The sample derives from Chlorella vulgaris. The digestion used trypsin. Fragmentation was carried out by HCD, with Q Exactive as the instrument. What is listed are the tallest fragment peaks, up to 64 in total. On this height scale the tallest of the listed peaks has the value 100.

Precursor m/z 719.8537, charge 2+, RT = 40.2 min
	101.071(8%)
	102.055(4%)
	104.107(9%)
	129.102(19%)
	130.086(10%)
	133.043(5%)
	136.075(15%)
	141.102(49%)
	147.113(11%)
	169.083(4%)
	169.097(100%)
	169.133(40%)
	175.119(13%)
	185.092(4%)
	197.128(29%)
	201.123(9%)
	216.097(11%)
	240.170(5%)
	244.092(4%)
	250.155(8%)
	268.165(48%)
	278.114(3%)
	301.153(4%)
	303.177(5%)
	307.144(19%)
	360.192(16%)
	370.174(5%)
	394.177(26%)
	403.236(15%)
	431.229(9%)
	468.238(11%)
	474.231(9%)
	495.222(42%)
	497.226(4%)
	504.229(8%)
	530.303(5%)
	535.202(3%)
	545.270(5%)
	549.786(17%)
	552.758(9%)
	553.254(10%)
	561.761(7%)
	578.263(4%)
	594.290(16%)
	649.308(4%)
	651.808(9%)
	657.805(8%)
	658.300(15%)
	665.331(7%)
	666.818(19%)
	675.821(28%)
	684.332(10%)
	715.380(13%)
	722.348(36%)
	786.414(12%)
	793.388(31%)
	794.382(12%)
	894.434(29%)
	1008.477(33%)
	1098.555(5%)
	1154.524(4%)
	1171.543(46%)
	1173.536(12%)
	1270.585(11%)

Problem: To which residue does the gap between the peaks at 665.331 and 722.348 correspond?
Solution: Observed 57.017, residue mass 57.021, matched to glycine (G).

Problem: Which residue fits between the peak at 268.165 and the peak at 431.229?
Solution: It works out to 163.064, which fits tyrosine (Y) (residue mass 163.063).

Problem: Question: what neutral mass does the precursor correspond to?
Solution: Evaluating 2 × (m/z − 1.00728) gives 1437.693 Da.

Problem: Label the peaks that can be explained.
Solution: y1 +K (147.113), y2 +C(cam) (307.144), y3 +S (394.177), y4 +T (495.222), y5 +V (594.290), y6 +A (665.331), y7 +G (722.348), y8 +A (793.388), y9 +T (894.434), y10 +N (1008.477), y11 +Y (1171.543), y13^2 +PV (684.332), b2 +AP (169.097), b3 +V (268.165), b4 +Y (431.229), b5 +N (545.270), y1-H2O (129.102), y1-NH3 (130.086), y11-NH3 (1154.524), y13-NH3^2 (675.821), b3-H2O (250.155), a2 (141.102), a3 (240.170), a4 (403.236), int PV-CO (169.133), int PV (197.128), int VT (201.123), int NT (216.097), int YN (278.114), int PVY (360.192), int PVYN (474.231), immonium C(cam) (133.043), immonium Y (136.075)

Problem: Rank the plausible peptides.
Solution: APVYNTAGAVTSC(cam)K
ID confidence: 99%

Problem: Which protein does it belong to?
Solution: Uncharacterized protein (D9Q98_008526, A0A9D4YU17), residues 58 to 71 (shared; other genes: 1).

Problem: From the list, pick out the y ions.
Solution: y1, y2, y3, y4, y5, y6, y7, y8, y9, y10, y11 and y13.